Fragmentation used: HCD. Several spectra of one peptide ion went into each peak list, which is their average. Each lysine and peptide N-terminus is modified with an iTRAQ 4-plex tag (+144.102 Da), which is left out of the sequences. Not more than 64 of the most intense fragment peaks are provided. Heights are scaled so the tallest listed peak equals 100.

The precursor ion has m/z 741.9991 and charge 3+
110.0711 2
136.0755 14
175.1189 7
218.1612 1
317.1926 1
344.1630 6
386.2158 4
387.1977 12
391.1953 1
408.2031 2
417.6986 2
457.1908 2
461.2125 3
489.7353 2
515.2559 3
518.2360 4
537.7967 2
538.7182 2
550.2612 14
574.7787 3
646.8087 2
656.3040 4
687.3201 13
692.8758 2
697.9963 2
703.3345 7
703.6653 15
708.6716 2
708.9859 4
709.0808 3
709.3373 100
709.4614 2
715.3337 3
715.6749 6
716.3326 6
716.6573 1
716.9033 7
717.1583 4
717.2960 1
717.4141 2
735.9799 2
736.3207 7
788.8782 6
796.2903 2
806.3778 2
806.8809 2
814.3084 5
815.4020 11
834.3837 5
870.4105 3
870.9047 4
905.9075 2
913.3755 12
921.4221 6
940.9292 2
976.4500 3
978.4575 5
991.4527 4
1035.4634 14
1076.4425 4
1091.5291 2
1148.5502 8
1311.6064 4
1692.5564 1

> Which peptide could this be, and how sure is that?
{"TAS(ph)ESNVYLNSFHYPDR": "highly likely, 95%"}

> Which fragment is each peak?
709.34: prec-H3PO4^3, 1035.46: y8, 136.08: imm(Y), 550.26: y4, 687.32: y5, 913.38: b7, 387.20: y3, 815.40: b7-H3PO4, 1148.55: y9, 175.12: y1, 736.32: prec-NH3^3, 344.16: y5^2, 716.33: b6-H3PO4, 921.42: y7, 788.88: b13-H3PO4^2, 834.38: y6, 978.46: b8-H3PO4, 814.31: b6, 1311.61: y10, 518.24: y8^2, 870.90: y14^2, 1076.44: b8, 656.30: y10^2, 386.22: b3-H3PO4, 976.45: b16-H3PO4^2, 574.78: y9^2, 515.26: b4-H3PO4, 870.41: b14-H3PO4^2, 461.21: y7^2, 806.88: y13^2 isotope, 110.07: imm(H), 417.70: y6^2, 940.93: y16-H3PO4^2, 806.38: y13^2, 796.29: b6-H2O, 317.19: b2, 391.20: internal YLN, 218.16: a1